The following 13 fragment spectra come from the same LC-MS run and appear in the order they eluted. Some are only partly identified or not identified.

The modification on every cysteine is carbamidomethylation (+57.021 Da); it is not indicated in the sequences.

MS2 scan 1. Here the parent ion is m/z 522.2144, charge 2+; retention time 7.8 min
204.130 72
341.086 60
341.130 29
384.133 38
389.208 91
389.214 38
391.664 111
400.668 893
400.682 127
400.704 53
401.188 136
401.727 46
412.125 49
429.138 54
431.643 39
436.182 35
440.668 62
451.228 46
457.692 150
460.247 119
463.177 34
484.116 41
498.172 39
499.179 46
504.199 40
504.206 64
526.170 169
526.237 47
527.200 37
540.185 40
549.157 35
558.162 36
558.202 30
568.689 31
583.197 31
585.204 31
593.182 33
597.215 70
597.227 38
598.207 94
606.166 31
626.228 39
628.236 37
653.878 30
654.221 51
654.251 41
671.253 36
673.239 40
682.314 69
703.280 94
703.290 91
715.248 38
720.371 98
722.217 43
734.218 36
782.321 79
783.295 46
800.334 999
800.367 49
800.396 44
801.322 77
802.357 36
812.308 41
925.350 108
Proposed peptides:
1. ENPY(ph)ANAGK [99%]
Theoretical neutral mass: 1042.4121 Da | Bonds covered: 6 of 8
Peaks accounted for: y2 204.130, internal PY(ph) 341.086, y4 389.214, y7^2+ 400.668, internal PY(ph)A 412.125, y8^2+ 457.692, y5 460.247, internal NPY(ph)A 526.170, y6 703.280, y7-NH3 783.295, y7 800.334

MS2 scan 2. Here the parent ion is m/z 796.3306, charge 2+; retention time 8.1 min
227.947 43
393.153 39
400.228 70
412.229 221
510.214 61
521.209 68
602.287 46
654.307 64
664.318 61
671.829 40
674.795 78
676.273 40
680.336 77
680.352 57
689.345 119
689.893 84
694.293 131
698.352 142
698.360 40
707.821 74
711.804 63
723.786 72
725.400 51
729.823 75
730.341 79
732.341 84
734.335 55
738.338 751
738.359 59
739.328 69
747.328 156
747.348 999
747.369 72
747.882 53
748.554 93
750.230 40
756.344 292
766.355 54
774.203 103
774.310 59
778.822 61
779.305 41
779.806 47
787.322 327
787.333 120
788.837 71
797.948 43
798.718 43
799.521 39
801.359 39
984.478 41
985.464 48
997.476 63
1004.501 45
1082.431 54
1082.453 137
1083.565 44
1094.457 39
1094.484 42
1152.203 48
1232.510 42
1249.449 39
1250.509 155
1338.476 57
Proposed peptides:
1. VRSS(ph)PSGNTQSS(ph)PK [75%]
2. VRSS(ph)PSGNTQS(ph)SPK [10%]
Peaks accounted for (best match): y3-H2O 393.153, b4-H3PO4 412.229, b4 510.214, b6-H2O 676.273, b6 694.293, p-H3PO4^2+ 747.348, p-H2O^2+ 787.322, y10-H3PO4 984.478, y10 1082.453, b10 1094.457, y11 1249.449, b12-H3PO4 1250.509

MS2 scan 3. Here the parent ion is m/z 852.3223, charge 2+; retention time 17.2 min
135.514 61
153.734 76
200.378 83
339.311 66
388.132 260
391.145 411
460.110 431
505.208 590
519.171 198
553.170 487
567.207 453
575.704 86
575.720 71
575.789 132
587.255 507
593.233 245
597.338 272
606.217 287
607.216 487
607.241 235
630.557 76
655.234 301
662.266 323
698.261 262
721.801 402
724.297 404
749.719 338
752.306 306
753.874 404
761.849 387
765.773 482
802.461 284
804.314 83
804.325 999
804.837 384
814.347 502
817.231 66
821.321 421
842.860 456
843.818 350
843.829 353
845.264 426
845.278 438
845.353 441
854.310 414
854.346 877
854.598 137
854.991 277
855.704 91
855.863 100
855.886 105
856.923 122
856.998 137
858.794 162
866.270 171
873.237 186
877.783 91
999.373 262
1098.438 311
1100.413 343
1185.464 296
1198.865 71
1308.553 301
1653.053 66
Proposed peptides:
1. RFCCQSCVSEY(ph)K [90%]
Theoretical neutral mass: 1702.6303 Da | Bonds covered: 4 of 11
Peaks accounted for: b9^2+ 593.233, y4 606.217, b4-NH3 607.216, b5 752.306, y11-NH3^2+ 765.773, b6-H2O 821.321, p-NH3^2+ 843.818, b7 999.373, b8 1098.438, b9 1185.464

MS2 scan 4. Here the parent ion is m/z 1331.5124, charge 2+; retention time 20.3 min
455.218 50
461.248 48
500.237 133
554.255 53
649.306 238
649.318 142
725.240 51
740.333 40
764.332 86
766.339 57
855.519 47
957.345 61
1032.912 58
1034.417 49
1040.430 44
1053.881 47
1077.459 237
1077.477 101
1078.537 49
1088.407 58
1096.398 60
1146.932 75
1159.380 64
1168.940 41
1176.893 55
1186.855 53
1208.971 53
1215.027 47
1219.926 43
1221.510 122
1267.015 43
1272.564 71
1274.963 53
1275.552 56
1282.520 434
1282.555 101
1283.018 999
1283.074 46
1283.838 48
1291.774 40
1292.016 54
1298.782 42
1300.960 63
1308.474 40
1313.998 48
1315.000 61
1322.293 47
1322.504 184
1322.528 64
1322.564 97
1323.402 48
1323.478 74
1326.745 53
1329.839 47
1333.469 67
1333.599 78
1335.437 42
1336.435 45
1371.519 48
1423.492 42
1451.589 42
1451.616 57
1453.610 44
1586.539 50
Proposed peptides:
1. LQEEGGGS(ph)DEEETGSPSEDGMQSAR [90%]
Theoretical neutral mass: 2661.0021 Da | Bonds covered: 9 of 24
Peaks accounted for: y4 461.248, b4 500.237, y6 649.306, y7 764.332, y21-H3PO4^2+ 1032.912, y10 1077.459, y12 1221.510, y24^2+ 1274.963, p-H3PO4^2+ 1282.520, p-H3PO4^2+ isotope 1283.018, p-H2O^2+ 1322.504, y13 1322.564, b12-NH3 1323.402, b13-H2O 1423.492, y14 1451.616

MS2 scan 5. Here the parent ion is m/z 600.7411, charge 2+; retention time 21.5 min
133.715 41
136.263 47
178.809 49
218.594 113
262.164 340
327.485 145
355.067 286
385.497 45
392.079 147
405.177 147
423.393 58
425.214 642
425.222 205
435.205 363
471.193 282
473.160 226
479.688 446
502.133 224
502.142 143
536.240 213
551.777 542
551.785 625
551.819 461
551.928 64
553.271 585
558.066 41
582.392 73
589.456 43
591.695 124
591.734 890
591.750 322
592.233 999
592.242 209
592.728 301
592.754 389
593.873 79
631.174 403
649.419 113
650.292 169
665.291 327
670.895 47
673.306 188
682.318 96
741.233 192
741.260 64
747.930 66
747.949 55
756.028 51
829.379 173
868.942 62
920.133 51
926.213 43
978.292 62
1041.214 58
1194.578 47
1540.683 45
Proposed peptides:
1. QY(ph)FEQYSR [99%]
Theoretical neutral mass: 1199.4649 Da | Bonds covered: 4 of 7
Peaks accounted for: b2-NH3 355.067, internal FEQ 405.177, y3 425.214, b3-NH3 502.142, y4-NH3 536.240, y4 553.271, p-H2O^2+ 591.734, p-NH3^2+ 592.233, b4-NH3 631.174, y5-NH3 665.291, y5 682.318, y6 829.379

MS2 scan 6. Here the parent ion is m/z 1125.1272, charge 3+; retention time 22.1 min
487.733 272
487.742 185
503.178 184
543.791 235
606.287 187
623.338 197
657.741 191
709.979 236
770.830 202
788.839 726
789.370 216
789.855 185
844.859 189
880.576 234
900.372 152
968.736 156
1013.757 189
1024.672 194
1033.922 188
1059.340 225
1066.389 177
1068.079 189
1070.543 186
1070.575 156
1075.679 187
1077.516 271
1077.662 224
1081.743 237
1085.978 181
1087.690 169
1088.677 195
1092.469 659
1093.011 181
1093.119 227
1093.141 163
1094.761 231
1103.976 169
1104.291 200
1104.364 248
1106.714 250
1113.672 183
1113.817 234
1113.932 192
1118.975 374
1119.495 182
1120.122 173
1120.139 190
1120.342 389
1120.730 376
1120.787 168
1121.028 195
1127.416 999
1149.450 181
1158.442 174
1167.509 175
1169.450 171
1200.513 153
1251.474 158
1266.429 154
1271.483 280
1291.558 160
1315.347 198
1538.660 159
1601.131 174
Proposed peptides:
1. QPGSTAQY(ph)DAGAGSPEAEPTDSDSPPSSSADASR [30%]
2. QPGS(ph)TAQYDAGAGSPEAEPTDSDSPPSSSADASR [10%]
3. QPGSTAQYDAGAGS(ph)PEAEPTDSDSPPSSSADASR [5%]
4. QPGST(ph)AQYDAGAGSPEAEPTDSDSPPSSSADASR [5%]
Peaks accounted for (best match): y10^2+ 487.733, y6 606.287, y16^2+ 788.839, y17-NH3^2+ 844.859, p-H3PO4^3+ 1092.469

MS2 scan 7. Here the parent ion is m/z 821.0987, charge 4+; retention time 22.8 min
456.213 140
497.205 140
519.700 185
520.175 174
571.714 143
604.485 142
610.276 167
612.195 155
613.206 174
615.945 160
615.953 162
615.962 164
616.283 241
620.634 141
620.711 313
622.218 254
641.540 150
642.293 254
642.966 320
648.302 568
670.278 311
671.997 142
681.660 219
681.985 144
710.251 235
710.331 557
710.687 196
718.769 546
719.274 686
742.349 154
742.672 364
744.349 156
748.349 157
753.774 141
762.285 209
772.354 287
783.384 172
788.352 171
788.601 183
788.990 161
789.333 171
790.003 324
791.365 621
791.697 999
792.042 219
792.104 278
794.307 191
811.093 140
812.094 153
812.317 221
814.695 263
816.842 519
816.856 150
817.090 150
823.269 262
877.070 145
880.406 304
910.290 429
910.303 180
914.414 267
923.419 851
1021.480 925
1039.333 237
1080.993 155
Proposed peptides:
1. SPSPSSPAAVNHHSSSDISPVSNESTSS(ph)S(ph)PGK [30%]
2. SPSPSSPAAVNHHSSSDISPVSNESTS(ph)SS(ph)PGK [20%]
3. SPSPSSPAAVNHHSSSDISPVSNEST(ph)SSS(ph)PGK [10%]
4. SPSPSSPAAVNHHSSSDISPVSNES(ph)TSSS(ph)PGK [10%]
Peaks accounted for (best match): b5 456.213, y9^2+ 520.175, y11-H3PO4^2+ 571.714, y11-NH3^2+ 612.195, b19^3+ 615.953, b19^3+ isotope 616.283, y11^2+ 620.711, b20^3+ 648.302, y13-NH3^2+ 710.251, b22^3+ 710.331, y13^2+ 718.769, y13^2+ isotope 719.274, b23^3+ 748.349, y14-NH3^2+ 753.774, y14^2+ 762.285, b24^3+ 791.365, b24^3+ isotope 791.697, y8-H3PO4 812.317, p-NH3^4+ 816.842, p-NH3^4+ isotope 817.090, y7 823.269, y8 910.290, b19-H2O^2+ 914.414, b19^2+ 923.419, b21^2+ 1021.480, y9 1039.333

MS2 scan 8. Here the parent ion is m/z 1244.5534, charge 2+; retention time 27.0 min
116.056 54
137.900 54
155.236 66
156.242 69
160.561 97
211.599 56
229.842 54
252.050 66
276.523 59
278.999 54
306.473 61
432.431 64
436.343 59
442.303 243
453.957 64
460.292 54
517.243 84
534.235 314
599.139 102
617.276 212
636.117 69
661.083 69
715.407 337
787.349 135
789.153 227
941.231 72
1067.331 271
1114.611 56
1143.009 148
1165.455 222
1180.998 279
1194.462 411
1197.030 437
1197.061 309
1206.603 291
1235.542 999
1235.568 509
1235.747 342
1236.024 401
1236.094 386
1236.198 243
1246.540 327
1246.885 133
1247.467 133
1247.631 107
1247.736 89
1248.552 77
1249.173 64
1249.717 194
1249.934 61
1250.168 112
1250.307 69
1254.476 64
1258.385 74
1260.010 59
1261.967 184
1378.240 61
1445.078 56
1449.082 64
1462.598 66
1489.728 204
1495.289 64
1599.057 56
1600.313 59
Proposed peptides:
1. EEETKTS(ph)NGDLSDSTVSADPVVK [25%]
2. EEETKT(ph)SNGDLSDSTVSADPVVK [25%]
Peaks accounted for (best match): y4 442.303, b5 617.276, y7 715.407, b7-H3PO4 787.349, p-H2O^2+ 1235.542, p-NH3^2+ 1236.024, y15 1489.728

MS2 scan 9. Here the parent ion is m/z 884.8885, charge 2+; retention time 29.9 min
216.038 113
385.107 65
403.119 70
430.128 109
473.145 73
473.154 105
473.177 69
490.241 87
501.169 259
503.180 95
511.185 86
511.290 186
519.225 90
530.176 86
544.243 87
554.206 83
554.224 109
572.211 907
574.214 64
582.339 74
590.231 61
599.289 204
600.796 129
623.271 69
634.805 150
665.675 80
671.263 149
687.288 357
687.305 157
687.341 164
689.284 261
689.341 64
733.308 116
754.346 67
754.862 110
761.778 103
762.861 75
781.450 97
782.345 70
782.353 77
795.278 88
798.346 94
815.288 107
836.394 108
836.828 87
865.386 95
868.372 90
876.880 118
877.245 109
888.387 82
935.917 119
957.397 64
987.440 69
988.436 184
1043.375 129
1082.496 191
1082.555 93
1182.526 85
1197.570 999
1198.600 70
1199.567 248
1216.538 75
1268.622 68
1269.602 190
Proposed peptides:
1. ASY(ph)VAPLTAQPATY(ph)R [90%]
Theoretical neutral mass: 1767.7634 Da | Bonds covered: 5 of 14
Peaks accounted for: a4 473.177, b4 501.169, internal PLTAQ 511.290, b5-H2O 554.206, b5 572.211, y4 590.231, y10^2+ 599.289, y11^2+ 634.805, y5 687.288, b7 782.345, b8-H2O 865.386, y7-H2O 868.372, y8 987.440, b10 1082.496, y10 1197.570, y11 1268.622

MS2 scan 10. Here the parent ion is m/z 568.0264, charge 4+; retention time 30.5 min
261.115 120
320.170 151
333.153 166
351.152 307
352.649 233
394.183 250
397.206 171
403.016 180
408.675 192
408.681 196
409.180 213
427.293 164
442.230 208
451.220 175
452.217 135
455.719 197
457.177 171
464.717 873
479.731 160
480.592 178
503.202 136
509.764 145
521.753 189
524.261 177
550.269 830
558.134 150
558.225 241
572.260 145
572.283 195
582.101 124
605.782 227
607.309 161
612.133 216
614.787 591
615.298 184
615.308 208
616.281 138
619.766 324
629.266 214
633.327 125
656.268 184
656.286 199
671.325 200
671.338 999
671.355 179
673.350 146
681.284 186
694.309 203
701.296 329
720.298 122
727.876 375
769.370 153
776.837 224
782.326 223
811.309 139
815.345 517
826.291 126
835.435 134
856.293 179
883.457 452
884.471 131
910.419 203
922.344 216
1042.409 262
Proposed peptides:
1. YRHDENILESEPIVY(ph)RR [99%]
Theoretical neutral mass: 2268.0688 Da | Bonds covered: 8 of 16
Peaks accounted for: b2 320.170, b5^2+ 351.152, y6^2+ 442.230, b7-H2O^2+ 455.719, b7^2+ 464.717, y8^2+ 550.269, b4 572.260, y9-H2O^2+ 605.782, y9^2+ 614.787, y4-NH3 656.286, y10^2+ 671.338, b5 701.296, y11^2+ 727.876, y5-NH3 769.370, b6 815.345, y6 883.457, b7-H2O 910.419

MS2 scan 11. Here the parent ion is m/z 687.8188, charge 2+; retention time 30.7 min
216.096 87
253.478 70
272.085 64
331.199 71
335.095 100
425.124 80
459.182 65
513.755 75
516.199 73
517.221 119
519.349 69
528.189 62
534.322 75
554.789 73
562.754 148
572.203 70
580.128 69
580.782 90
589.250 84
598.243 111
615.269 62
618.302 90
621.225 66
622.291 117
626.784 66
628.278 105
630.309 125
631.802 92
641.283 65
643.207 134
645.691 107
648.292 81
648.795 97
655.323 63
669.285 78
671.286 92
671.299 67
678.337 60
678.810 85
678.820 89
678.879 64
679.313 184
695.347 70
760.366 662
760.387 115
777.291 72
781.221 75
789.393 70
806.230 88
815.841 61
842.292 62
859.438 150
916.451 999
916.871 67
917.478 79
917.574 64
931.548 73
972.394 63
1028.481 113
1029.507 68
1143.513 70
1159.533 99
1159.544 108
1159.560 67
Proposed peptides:
1. NTDQGVY(ph)LGLSK [90%]
Theoretical neutral mass: 1373.6228 Da | Bonds covered: 4 of 11
Peaks accounted for: b2 216.096, b4 459.182, y9-H2O^2+ 513.755, b5 516.199, b6-NH3 598.243, b6 615.269, y11-NH3^2+ 622.291, p-H2O^2+ 678.810, p-NH3^2+ 679.313, y6 760.366, y7 859.438, y8 916.451, y10 1159.544

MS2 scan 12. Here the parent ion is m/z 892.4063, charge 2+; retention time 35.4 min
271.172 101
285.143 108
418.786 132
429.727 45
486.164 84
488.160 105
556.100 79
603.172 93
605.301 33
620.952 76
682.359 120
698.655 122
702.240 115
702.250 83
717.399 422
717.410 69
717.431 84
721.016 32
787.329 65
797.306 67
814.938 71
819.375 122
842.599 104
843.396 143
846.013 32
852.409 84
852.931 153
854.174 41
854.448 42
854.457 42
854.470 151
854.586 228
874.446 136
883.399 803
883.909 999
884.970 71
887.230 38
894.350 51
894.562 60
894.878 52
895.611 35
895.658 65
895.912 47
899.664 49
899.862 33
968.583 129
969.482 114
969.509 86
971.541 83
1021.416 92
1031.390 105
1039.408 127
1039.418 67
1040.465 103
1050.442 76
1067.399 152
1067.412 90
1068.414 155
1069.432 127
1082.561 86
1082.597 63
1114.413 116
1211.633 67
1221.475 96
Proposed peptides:
1. EVTY(ph)ELDHPGFQIR [80%]
2. EVT(ph)YELDHPGFQIR [5%]
Peaks accounted for (best match): y2-NH3 271.172, internal Y(ph)EL 486.164, b5 702.240, y6 717.410, b6-H2O 797.306, y13-NH3^2+ 819.375, y7 854.457, p-H2O^2+ 883.399, p-NH3^2+ 883.909, y8 969.482, a8 1039.408, b8 1067.412, y9 1082.561, y10 1211.633, b10 1221.475

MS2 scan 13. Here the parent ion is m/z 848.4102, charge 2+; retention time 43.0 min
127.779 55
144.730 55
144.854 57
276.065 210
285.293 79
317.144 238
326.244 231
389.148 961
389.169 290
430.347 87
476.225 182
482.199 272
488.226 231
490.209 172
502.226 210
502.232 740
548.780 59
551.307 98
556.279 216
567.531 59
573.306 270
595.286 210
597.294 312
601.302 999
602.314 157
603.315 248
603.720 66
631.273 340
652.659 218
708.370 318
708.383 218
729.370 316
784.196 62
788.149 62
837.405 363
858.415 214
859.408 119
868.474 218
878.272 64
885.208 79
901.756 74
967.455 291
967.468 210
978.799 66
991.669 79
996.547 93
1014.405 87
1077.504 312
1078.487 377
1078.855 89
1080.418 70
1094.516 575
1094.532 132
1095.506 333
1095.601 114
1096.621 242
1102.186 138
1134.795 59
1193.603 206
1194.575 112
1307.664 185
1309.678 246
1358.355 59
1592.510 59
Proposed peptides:
1. CDILVQEELLAS(ph)PK via the M+1 peak [90%]
Theoretical neutral mass: 1693.7998 Da | Bonds covered: 8 of 13
Peaks accounted for: b2 276.065, internal ILV 326.244, b3 389.148, y4 482.199, b4 502.232, a5 573.306, y5 595.286, y10^2+ 597.294, b5 601.302, y6 708.370, y7 837.405, y8-H3PO4 868.474, y9-H3PO4 996.547, y9 1094.516, y10-H3PO4 1095.601

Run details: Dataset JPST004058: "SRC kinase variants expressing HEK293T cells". The material is from Homo sapiens. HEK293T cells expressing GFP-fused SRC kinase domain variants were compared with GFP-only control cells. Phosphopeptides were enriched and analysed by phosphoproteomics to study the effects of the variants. Conditions of this sample: strain: HEK293T; material: cell lysate; extract: TiO2 phosphopeptide enrichment. Enzymatic digestion was performed using trypsin.